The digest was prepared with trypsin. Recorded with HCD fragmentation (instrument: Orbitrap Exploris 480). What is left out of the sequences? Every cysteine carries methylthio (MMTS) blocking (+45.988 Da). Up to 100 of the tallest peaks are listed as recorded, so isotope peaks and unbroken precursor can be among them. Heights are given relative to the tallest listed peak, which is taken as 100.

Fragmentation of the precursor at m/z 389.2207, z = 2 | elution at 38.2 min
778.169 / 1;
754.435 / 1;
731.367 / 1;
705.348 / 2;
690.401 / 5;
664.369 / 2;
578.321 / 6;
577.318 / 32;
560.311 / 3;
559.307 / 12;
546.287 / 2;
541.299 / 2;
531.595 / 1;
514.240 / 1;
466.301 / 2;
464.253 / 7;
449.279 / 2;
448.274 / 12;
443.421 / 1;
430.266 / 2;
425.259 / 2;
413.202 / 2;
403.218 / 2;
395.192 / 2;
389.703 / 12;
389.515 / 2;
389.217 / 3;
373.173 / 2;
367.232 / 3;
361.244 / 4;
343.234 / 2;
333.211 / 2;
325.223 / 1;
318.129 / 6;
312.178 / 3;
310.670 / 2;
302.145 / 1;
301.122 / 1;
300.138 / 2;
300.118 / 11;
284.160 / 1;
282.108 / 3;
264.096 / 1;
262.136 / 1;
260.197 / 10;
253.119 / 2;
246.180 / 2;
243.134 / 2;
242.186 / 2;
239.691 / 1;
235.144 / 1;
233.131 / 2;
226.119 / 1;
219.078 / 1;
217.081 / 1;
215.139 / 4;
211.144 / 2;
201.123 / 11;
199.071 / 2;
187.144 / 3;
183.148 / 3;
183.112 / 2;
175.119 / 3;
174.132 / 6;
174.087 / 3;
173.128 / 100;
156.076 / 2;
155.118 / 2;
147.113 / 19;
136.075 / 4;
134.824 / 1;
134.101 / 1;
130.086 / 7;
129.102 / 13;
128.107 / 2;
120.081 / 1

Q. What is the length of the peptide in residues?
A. 7 residues long.

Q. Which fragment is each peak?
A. {"129.102": "y1-H2O", "130.086": "y1-NH3", "147.113": "y1", "173.128": "a2", "174.132": "a2 isotope", "183.112": "b2-H2O", "187.144": "internal-TL-CO", "199.071": "internal-ES-H2O", "201.123": "b2", "215.139": "internal-TL", "217.081": "internal-ES", "242.186": "y2-H2O", "243.134": "internal-LE", "260.197": "y2", "300.118": "internal-EST-H2O", "301.122": "internal-EST-H2O isotope", "318.129": "internal-EST", "343.234": "y3-H2O", "361.244": "y3", "430.266": "y4-H2O", "448.274": "y4", "449.279": "y4 isotope", "559.307": "y5-H2O", "560.311": "y5-H2O isotope", "577.318": "y5", "578.321": "y5 isotope", "690.401": "y6"}

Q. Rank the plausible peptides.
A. SLESTLK
Conf.: almost certain, 99%

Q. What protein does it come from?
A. Uncharacterized protein (Mp_3g11830, A0AAF6AZU5), residues 298 to 304; the same sequence is also encoded elsewhere (other genes: 1).

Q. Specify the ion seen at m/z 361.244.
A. The identity of the m/z 361.244 peak is y3: the last 3 residues (TLK), charge 1+.

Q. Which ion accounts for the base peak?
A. The peak at m/z 173.128 belongs to a2, i.e. the first 2 residues (SL), charge 1+, minus CO.

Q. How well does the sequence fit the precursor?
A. Compared with the calculated m/z (389.2213), the error amounts to -1.5 ppm.